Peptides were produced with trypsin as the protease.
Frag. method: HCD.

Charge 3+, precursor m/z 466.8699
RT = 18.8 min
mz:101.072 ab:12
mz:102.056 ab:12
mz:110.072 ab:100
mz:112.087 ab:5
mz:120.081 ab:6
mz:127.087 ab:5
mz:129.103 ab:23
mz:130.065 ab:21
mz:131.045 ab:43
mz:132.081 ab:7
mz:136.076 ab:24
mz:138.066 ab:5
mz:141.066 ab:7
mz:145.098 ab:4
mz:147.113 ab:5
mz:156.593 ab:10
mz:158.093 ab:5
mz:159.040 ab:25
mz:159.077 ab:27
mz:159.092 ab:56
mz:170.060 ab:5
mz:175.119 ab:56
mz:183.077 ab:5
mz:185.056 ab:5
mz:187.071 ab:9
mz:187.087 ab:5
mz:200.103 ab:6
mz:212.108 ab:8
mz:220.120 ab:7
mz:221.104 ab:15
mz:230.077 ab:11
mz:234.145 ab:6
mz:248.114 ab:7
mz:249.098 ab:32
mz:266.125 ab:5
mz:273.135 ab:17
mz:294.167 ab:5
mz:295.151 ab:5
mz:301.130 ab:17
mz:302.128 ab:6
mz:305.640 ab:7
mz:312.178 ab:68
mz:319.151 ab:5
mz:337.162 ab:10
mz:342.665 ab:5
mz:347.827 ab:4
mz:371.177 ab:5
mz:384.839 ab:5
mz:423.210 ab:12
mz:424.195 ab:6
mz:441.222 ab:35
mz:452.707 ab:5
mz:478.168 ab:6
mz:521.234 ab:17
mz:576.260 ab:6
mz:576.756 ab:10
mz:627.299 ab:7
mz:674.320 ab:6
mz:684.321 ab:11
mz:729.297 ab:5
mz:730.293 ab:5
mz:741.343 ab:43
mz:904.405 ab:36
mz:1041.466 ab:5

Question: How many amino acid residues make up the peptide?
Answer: Residues: 11.

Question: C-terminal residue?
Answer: Arginine, written R.

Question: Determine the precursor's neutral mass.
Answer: Using (m/z − 1.00728) × 3, the mass is 1397.588 Da.

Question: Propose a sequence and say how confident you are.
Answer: [+43.0058]-DAQHYGGWEHR
Match probability: 0.99

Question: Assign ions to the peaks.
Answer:
immonium Q	101.072
immonium E	102.056
immonium H	110.072
immonium R-NH3	112.087
a1	131.045
immonium Y	136.076
y2²⁺	156.593
y1-NH3	158.093
b1	159.040
immonium W	159.092
y1	175.119
internal AQ	200.103
y3-H2O²⁺	212.108
b2	230.077
internal QH	266.125
internal HY-CO	273.135
y2-H2O	294.167
y2-NH3	295.151
internal HY	301.130
y4-NH3²⁺	305.640
y2	312.178
internal AQH	337.162
y5²⁺	342.665
y8³⁺	347.827
y6²⁺	371.177
y3-H2O	423.210
y3-NH3	424.195
y3	441.222
y7²⁺	452.707
b4-NH3	478.168
y8²⁺	521.234
y9-H2O²⁺	576.260
y9-NH3²⁺	576.756
y4	627.299
y5	684.321
y6	741.343
y7	904.405
y8	1041.466